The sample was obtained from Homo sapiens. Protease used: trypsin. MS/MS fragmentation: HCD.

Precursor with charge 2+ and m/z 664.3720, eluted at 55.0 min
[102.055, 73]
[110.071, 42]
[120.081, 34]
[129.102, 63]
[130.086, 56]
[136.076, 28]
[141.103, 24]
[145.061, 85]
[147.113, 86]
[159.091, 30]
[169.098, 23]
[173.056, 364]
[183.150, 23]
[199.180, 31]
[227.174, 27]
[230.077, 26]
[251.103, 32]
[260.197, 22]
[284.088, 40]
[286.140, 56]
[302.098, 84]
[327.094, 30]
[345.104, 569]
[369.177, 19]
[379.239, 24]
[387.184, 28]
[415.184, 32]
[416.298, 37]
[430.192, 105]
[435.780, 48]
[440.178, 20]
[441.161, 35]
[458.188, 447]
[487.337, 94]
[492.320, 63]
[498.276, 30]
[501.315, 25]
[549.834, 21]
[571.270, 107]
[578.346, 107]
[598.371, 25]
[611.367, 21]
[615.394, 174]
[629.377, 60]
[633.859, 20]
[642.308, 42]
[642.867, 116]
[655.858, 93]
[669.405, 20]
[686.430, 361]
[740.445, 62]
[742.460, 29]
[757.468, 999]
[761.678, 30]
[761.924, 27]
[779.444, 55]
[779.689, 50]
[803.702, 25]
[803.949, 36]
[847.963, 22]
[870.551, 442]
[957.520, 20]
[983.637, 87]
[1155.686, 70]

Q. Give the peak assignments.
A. {"y1": 147.113, "y2": 260.197, "y3": 416.298, "y4": 487.337, "y5": 615.394, "y6": 686.430, "y7": 757.468, "y7 2+": 379.239, "y8": 870.551, "y8 2+": 435.780, "y9": 983.637, "y9 2+": 492.320, "y10 2+": 549.834, "y11": 1155.686, "y11 2+": 578.346, "b1": 173.056, "b2": 230.077, "b3": 345.104, "b4": 458.188, "b5": 571.270, "b6": 642.308, "y1-H2O": 129.102, "y1-NH3": 130.086, "y5-NH3": 598.371, "y6-NH3": 669.405, "y7-NH3": 740.445, "b3-H2O": 327.094, "b4-H2O": 440.178, "a1": 145.061, "a4": 430.192, "precursor-NH3 2+": 655.858, "LI-CO internal": 199.180, "LI internal": 227.174, "GDL internal": 286.140, "imm. E": 102.055}

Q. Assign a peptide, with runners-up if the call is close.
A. [Carbamyl]-EGDLIAAQARLK [very high, 99%]

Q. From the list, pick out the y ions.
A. y1, y2, y3, y4, y5, y6, y7, y8, y9, y10 and y11.

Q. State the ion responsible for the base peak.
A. The identity of the m/z 757.468 peak is y7: the last 7 residues (AAQARLK), charge 1+.